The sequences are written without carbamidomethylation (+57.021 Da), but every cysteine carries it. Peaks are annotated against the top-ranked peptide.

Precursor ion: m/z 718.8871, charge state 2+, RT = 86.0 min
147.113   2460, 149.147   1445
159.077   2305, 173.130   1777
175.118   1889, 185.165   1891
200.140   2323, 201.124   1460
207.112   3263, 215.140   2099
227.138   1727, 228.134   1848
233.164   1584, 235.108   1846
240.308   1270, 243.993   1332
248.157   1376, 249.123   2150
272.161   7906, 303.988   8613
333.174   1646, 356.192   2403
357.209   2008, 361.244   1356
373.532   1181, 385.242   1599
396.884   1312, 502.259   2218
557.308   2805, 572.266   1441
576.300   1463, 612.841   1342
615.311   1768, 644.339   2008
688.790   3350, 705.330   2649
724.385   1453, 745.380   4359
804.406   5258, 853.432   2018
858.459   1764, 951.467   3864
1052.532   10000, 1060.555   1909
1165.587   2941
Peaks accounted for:
y1	147.113
y3	333.174
y6	576.300
y7	705.330
y8	804.406
y9	951.467
y10	1052.532
y11	1165.587
b2	159.077
b3	272.161
b4	385.242
GVA internal	228.134
Plausible peptides:
1) SALITFVESGVADK	99%
Modified residues: none
Bonds covered: 9 of 13
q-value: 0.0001
From protein: N-myc-interactor (NMI, Q3ZCL3)
Taxon: Bos taurus
Measured neutral mass: 1435.760 Da

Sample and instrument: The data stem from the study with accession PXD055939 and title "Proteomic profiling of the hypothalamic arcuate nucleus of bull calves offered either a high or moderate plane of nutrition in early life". organism=Bos taurus. The study asks how a high versus moderate plane of nutrition from 2 to 12 weeks of age affects the proteome of the hypothalamic arcuate nucleus in dairy bull calves, in the context of earlier reproductive development. Arcuate nucleus tissue was collected at 12 weeks of age from calves in both diet groups and analysed by label-free proteomics, alongside miRNA and mRNA sequencing. The sample: material: hypothalamic arcuate nucleus. The proteins were cleaved with trypsin. The instrument was Q Exactive HF, and the fragmentation method was HCD.